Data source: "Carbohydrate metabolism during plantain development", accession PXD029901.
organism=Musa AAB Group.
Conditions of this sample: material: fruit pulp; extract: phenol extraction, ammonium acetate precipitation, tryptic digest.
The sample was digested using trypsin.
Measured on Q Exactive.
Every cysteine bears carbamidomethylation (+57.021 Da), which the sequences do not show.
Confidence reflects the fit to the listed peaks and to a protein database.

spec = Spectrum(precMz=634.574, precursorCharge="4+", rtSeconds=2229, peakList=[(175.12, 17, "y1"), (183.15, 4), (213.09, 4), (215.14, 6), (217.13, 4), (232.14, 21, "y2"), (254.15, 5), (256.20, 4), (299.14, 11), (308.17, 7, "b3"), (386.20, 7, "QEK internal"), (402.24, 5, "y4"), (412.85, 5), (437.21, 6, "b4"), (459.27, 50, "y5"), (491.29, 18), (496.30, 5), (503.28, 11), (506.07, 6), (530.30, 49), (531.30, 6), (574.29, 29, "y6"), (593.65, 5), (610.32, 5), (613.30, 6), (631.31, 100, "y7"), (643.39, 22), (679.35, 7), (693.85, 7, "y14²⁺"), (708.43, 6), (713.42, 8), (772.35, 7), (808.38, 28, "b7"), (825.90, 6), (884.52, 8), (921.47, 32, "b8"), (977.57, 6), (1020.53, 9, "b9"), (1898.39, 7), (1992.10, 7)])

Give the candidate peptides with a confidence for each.
LGHELEEIVEQEKDAALGN(+0.98)GGLGR (confidence 0.99)

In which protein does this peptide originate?
Alpha-1,4 glucan phosphorylase (GSMUA_181950.1, A0A804JP58, Musa acuminata), residues 114 to 137; number of other genes with the same peptide: 1.